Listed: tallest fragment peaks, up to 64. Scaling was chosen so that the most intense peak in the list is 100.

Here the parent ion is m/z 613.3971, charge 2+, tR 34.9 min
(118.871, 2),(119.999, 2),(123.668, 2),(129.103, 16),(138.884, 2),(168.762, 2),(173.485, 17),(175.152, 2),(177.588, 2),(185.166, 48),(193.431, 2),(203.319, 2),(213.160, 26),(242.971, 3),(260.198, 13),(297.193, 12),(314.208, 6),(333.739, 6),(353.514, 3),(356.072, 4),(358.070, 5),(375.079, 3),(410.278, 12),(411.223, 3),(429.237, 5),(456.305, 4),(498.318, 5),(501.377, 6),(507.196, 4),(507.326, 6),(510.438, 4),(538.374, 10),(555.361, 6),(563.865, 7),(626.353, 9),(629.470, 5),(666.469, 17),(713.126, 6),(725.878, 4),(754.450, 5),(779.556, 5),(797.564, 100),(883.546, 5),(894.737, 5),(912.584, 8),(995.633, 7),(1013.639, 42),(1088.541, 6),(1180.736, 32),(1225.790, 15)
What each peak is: y7 at 797.56, a2 at 185.17, y9 at 1013.64, b2 at 213.16, internal PAKLKK at 666.47, prec at 1225.79, y2 at 260.20, internal PAK at 297.19, internal PAKL at 410.28, internal PAKLK at 538.37, y8 at 912.58, y10^2 at 563.87, y9-H2O at 995.63, y9^2 at 507.33, y4 at 501.38, b3 at 314.21, y5 at 629.47, y9-H2O^2 at 498.32, b4 at 429.24, b4-H2O at 411.22
Ranked matches:
* VLTDPAKLKKL: 99%
Modifications: none; Formula: C57H104N14O15; Backbone bonds with an ion: 7 of 10; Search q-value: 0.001; Source protein: Lysine-specific demethylase 3A (KDM3A, Q9Y4C1); Protein's organism: Homo sapiens; Measured neutral mass: 1224.780 Da

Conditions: The sample derives from Homo sapiens. The sample: run type: fraction series; strain: SK-N-MC expressing HLA-A*02:01; material: cells; health: Ewing sarcoma; treatment: untreated; extract: HLA class I peptides (bb7.2 immunoprecipitation); fraction: 7. These peptides were analyzed without prior protease digestion. The peptides were measured on Orbitrap Fusion.